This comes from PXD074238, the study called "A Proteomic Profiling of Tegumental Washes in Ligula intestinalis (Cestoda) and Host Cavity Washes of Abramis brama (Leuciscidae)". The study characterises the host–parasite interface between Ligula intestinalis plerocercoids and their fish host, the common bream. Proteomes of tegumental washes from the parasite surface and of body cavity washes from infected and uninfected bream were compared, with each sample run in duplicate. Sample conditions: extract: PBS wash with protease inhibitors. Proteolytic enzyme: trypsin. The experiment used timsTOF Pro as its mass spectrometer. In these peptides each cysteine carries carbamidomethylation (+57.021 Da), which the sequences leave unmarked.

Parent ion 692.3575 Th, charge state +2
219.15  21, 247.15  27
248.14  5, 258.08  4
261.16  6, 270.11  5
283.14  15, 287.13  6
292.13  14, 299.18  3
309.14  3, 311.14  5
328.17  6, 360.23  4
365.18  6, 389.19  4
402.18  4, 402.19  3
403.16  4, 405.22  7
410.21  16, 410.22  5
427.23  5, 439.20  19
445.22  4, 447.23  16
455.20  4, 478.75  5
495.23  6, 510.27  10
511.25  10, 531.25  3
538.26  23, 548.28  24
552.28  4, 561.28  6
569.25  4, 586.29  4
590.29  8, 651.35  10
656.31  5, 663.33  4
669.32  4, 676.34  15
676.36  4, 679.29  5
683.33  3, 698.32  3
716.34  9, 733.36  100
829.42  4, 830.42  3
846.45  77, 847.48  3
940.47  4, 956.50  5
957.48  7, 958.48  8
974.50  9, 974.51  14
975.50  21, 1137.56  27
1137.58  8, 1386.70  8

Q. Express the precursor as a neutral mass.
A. 1382.700 Da = 2 × (m/z − 1.00728).

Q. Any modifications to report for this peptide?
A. No modification to report.

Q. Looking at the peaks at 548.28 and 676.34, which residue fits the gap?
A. Between the peaks lies a gap of 128.06, matching glutamine (Q), for which the residue mass is 128.06.

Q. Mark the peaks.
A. [(219.15, "a(2)"), (247.15, "b(2)"), (261.16, "y(2)"), (283.14, "int(FY-CO)"), (287.13, "int(GQT)"), (292.13, "int(YQ)"), (311.14, "int(FY)"), (402.18, "int(TWN)"), (405.22, "int(YQI)"), (410.21, "b(3)"), (439.20, "int(FYQ)"), (447.23, "y(3)"), (478.75, "y(8)-H2O 2+"), (510.27, "a(4)"), (531.25, "y(4)-NH3"), (538.26, "b(4)"), (548.28, "y(4)"), (552.28, "int(FYQI)"), (651.35, "b(5)"), (676.34, "y(5)"), (716.34, "y(6)-NH3"), (733.36, "y(6)"), (829.42, "y(7)-NH3"), (846.45, "y(7)"), (956.50, "y(8)-H2O"), (957.48, "y(8)-NH3"), (958.48, "y(8)-NH3 iso1"), (974.51, "y(8)"), (1137.56, "y(9)")]

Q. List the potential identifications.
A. VFYQIGQTWNK (99%)

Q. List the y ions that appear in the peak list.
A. y2, y3, y4, y5, y6, y7, y8 and y9.

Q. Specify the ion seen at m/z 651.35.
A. The identity of the m/z 651.35 peak is b(5): the first 5 residues (VFYQI), charge 1+.

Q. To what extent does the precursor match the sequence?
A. Compared with the calculated m/z (692.3564), the error amounts to +1.6 ppm.